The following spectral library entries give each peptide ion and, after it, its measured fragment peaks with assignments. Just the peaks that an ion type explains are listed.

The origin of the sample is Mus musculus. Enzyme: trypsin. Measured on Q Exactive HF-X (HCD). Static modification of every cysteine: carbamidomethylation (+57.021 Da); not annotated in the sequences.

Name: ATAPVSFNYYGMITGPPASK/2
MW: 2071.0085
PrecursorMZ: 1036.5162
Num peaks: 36
129.103 12 y1-H2O
136.076 10 Imm-Y
147.113 11 y1
155.082 34 b2-H2O
169.098 17 AP internal
169.134 62 PV-CO internal
197.129 39 PV internal
226.119 36 b3-H2O
234.145 17 y2
266.150 23 PPA internal
268.167 17 APV internal
284.161 37 PVS internal
341.182 19 b4
402.235 19 y4
422.241 12 b5-H2O
431.228 10 PVSF internal
481.276 14 y5-H2O
499.288 82 y5
509.276 13 b6-H2O
545.269 18 PVSFN internal
556.311 100 y6
656.342 34 b7-H2O
657.357 93 y7
708.339 20 PVSFNY internal
770.443 39 y8
901.482 15 y9
905.945 10 y17-H2O^2+
906.440 18 y17-NH3^2+
914.952 77 y17^2+
950.476 18 y18^2+
958.505 90 y10
1121.570 78 y11
1284.630 42 y12
1398.677 49 y13
1545.756 24 y14
1632.781 33 y15
ID confidence: 99%

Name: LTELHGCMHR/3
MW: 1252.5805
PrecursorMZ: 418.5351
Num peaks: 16
102.056 11 Imm-E
110.072 100 Imm-H
112.087 13 Imm-R-NH3
175.119 70 y1
187.145 29 a2
197.129 12 b2-H2O
215.138 16 b2
312.177 12 y2
399.169 91 y6^2+
443.222 11 y3
455.710 24 y7^2+
511.219 18 y8-H2O^2+
520.235 13 y8^2+
570.758 70 y9^2+
660.270 65 y5
797.331 32 y6
ID confidence: 99%

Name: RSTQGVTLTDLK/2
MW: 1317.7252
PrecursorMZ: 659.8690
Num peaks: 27
101.071 6 Imm-Q
129.103 59 y1-H2O
129.113 5 a1
130.087 18 y1-NH3
147.113 52 y1
201.124 8 VT internal
217.083 6 TD internal
242.187 11 y2-H2O
260.197 78 y2
356.691 4 b7-H2O^2+
365.695 5 b7^2+
375.226 9 y3
413.236 6 b8-H2O^2+
431.216 5 TLTD internal
463.755 5 b9-H2O^2+
476.271 9 y4
521.272 5 b10-H2O^2+
629.336 16 b6
650.863 16 precursor-H2O^2+
651.362 26 precursor-NH3^2+
690.404 5 y6
730.383 12 b7
815.476 5 a8
843.471 8 b8
1042.521 4 b10-NH3
1059.544 100 b10
1172.627 21 b11
ID confidence: 99%

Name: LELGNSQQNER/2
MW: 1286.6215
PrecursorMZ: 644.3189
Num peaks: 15
102.055 10 Imm-E
175.120 37 y1
215.139 51 a2
243.134 100 b2
418.201 15 y3
514.741 8 y9-NH3^2+
523.259 10 y9^2+
546.257 22 y4
635.812 14 precursor-NH3^2+
674.318 14 y5
761.350 38 y6
875.380 26 y7
915.387 8 y8-NH3
932.417 76 y8
1045.501 65 y9
ID confidence: 99%